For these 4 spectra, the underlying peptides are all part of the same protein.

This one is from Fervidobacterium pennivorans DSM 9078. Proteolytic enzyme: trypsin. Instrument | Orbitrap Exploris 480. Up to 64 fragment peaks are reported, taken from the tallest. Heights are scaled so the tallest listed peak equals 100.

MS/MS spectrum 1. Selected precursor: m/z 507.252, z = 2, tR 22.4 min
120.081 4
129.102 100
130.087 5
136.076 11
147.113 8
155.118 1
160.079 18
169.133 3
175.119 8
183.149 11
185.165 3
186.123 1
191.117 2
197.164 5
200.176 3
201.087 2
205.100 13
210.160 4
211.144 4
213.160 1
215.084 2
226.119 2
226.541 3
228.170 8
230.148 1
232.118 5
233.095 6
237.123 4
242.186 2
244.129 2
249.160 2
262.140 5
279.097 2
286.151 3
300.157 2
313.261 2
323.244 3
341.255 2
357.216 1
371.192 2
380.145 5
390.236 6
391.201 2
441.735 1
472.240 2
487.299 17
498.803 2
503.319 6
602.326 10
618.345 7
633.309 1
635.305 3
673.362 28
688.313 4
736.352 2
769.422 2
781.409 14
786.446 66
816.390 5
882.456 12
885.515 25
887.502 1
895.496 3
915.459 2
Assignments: {"y1 +K": 147.113, "y2 +D": 262.140, "y3 +K": 390.236, "y4 +I": 503.319, "y5 +D": 618.345, "y6 +Y": 781.409, "y7 +T": 882.456, "y7 2+": 441.735, "b2 +MT": 233.095, "y1-H2O": 129.102, "y1-NH3": 130.087, "y2-H2O": 244.129, "b2-H2O": 215.084, "a2": 205.100, "int. DIK": 357.216, "int. TYD": 380.145, "int. DIKD": 472.240, "Y immonium": 136.076}
Candidate: MTYDIKDK
Posterior probability: 99%

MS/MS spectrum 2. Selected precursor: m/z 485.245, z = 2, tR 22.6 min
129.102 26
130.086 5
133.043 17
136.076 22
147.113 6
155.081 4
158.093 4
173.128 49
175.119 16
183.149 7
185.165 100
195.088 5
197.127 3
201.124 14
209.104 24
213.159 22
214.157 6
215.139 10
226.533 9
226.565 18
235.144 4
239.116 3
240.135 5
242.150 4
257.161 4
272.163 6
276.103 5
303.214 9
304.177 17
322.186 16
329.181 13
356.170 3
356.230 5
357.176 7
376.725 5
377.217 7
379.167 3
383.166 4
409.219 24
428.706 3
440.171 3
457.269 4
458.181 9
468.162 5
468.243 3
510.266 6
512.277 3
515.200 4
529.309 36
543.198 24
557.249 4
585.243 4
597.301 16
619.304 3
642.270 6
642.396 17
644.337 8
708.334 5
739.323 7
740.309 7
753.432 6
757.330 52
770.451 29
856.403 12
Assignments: {"y2 +PV": 215.139, "y3 +G": 272.163, "y4 +H": 409.219, "y5 +T": 510.266, "y6 +S": 597.301, "y7 +C(cam)": 757.330, "y7 2+": 379.167, "y8 +V": 856.403, "y8 2+": 428.706, "b2 +IV": 213.159, "y2-H2O": 197.127, "y7-H2O": 739.323, "a2": 185.165, "int. STHG": 383.166, "C(cam) immonium": 133.043}
Candidate: IVC(cam)STHGPV
Posterior probability: 99%

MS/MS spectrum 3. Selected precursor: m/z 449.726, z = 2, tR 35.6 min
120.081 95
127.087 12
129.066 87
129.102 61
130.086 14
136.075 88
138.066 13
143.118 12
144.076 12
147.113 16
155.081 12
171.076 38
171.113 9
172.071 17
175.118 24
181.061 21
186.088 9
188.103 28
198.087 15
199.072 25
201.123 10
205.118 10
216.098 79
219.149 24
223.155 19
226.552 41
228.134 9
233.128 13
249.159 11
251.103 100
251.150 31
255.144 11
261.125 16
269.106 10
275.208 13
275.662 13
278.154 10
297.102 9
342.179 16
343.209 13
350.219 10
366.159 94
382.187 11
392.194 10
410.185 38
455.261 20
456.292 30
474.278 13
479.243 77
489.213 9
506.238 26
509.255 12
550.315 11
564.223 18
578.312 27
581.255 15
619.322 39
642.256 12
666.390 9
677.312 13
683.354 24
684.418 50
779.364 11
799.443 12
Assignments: {"y2 +VS": 205.118, "y4 +HI": 455.261, "y4 2+": 228.134, "y6 +PM": 683.354, "y6 2+": 342.179, "b2 +TN": 216.098, "b5 +PMH": 581.255, "b2-H2O": 198.087, "b2-NH3": 199.072, "b5-NH3": 564.223, "b6-NH3": 677.312, "a2": 188.103}
Candidate: TNPMHIVS
Posterior probability: 90%

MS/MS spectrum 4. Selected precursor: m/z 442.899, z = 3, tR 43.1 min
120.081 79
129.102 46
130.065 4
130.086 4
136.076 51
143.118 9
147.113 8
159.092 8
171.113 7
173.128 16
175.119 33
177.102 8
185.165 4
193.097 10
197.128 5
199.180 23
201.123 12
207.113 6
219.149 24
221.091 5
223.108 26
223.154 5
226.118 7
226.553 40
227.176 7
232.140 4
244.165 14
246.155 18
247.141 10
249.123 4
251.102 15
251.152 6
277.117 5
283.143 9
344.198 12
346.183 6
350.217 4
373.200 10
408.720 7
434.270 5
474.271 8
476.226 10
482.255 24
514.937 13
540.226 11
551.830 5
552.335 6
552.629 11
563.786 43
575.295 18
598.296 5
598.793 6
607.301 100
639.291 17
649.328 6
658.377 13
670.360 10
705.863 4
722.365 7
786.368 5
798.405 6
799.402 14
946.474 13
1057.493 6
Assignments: {"y1 +R": 175.119, "y5 2+": 344.198, "y6 2+ +E": 408.720, "y7 2+ +F": 482.255, "y8 2+ +Y": 563.786, "y9 2+ +S": 607.301, "b2 +IS": 201.123, "y5-NH3": 670.360, "y6-NH3": 799.402, "y7-NH3": 946.474, "y9-H2O 2+": 598.296, "y9-NH3 2+": 598.793, "a2": 173.128, "int. SY-CO": 223.108, "int. FE-CO": 249.123, "int. SY": 251.102, "int. FE": 277.117, "F immonium": 120.081, "Y immonium": 136.076}
Candidate: ISYFENEIRR
Posterior probability: 99%

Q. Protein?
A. Flavoprotein (Ferpe_0664, H9UB99).

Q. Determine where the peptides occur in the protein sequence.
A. MTYDIKDK (152-159), ISYFENEIRR (184-193), IVCSTHGPV (220-228), TNPMHIVS (231-238).

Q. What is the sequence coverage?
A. The peptides cover 35 of the 397 residues, i.e. 9%.